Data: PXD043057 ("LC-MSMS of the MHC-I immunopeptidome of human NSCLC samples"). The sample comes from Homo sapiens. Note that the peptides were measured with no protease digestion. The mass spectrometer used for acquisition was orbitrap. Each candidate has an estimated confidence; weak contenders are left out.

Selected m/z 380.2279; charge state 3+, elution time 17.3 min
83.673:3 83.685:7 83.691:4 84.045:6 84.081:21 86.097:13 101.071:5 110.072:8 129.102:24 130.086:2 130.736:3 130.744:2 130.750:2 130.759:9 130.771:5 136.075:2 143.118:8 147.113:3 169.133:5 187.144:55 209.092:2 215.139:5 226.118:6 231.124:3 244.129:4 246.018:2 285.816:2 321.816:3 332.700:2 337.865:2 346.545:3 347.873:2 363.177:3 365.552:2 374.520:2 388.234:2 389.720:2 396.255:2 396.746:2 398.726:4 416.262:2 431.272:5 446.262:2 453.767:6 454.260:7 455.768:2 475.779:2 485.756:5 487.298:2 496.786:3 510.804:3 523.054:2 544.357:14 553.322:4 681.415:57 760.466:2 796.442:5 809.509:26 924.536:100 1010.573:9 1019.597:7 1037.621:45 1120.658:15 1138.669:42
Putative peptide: TLDKHLRQK
Certainty: 0.99
Modifications: none | Monoisotopic mass: 1137.6618 Da | Error: +0.0 ppm | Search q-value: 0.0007 | Protein: Zinc finger protein 296 (ZNF296, Q8WUU4) | Protein positions: 459-467 | Organism: Homo sapiens | Neutral mass: 1137.662 Da | Stretches of unproven order: R7-Q8
Matched peaks:
m/z 84.045: Imm-Q-NH3
m/z 84.081: Imm-K-NH3
m/z 86.097: Imm-L/I
m/z 101.071: Imm-Q
m/z 110.072: Imm-H
m/z 129.102: y(1)-H2O
m/z 130.086: y(1)-NH3
m/z 147.113: y(1)
m/z 187.144: a(2)
m/z 215.139: b(2)
m/z 244.129: internal-DK
m/z 332.700: y(5)-NH3++
m/z 346.545: y(8)+++
m/z 396.746: y(6)-NH3++
m/z 431.272: y(3)
m/z 453.767: y(7)-H2O++
m/z 454.260: y(7)-NH3++
m/z 496.786: b(8)++
m/z 510.804: y(8)-NH3++
m/z 544.357: y(4)
m/z 681.415: y(5)
m/z 809.509: y(6)
m/z 924.536: y(7)
m/z 1037.621: y(8)
m/z 1138.669: precursor